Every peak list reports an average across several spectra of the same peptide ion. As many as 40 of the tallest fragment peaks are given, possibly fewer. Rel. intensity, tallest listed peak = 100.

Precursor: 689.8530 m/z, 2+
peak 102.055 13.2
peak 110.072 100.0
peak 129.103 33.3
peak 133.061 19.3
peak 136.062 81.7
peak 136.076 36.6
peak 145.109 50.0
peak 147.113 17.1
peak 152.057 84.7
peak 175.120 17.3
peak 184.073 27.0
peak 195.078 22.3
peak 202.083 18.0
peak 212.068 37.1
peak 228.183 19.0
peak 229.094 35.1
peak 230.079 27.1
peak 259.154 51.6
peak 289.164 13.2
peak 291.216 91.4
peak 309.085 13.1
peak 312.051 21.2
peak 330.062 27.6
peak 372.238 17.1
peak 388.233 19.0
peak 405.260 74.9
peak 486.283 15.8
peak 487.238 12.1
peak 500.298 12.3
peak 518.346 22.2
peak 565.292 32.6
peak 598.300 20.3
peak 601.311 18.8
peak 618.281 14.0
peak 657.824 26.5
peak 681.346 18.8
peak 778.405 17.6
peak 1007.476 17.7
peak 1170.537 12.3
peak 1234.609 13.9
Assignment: (+144.10)-NINDNVC(+57.02)NK(+144.10) (prob. 99%)
Mods: an iTRAQ 4-plex tag on the N-terminus, carbamidomethylation on C7 and an iTRAQ 4-plex tag on K9
Chemical formula: C50[13C]6H95N17[15N]2O19S
Calculated mass: 1377.6914 Da
Explained intensity: 35%
Explained peaks:
peak 102.055 13.2 = ?
peak 110.072 100.0 = ?
peak 129.103 33.3 = ?
peak 133.061 19.3 = ?
peak 136.062 81.7 = ?
peak 136.076 36.6 = ?
peak 145.109 50.0 = cleaved tag
peak 147.113 17.1 = ?
peak 152.057 84.7 = ?
peak 175.120 17.3 = ?
peak 184.073 27.0 = ?
peak 195.078 22.3 = ?
peak 202.083 18.0 = ?
peak 212.068 37.1 = ?
peak 228.183 19.0 = ?
peak 229.094 35.1 = ?
peak 230.079 27.1 = ?
peak 259.154 51.6 = b1
peak 289.164 13.2 = ?
peak 291.216 91.4 = y1
peak 309.085 13.1 = ?
peak 312.051 21.2 = ?
peak 330.062 27.6 = ?
peak 372.238 17.1 = b2
peak 388.233 19.0 = y2-NH3
peak 405.260 74.9 = y2
peak 486.283 15.8 = b3
peak 487.238 12.1 = ?
peak 500.298 12.3 = ?
peak 518.346 22.2 = ?
peak 565.292 32.6 = y3
peak 598.300 20.3 = ?
peak 601.311 18.8 = b4
peak 618.281 14.0 = ?
peak 657.824 26.5 = ?
peak 681.346 18.8 = precursor-NH3 2+
peak 778.405 17.6 = y5
peak 1007.476 17.7 = y7
peak 1170.537 12.3 = ?
peak 1234.609 13.9 = ?

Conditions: The origin of the sample is Plasmodium falciparum. The fragmentation method was HCD.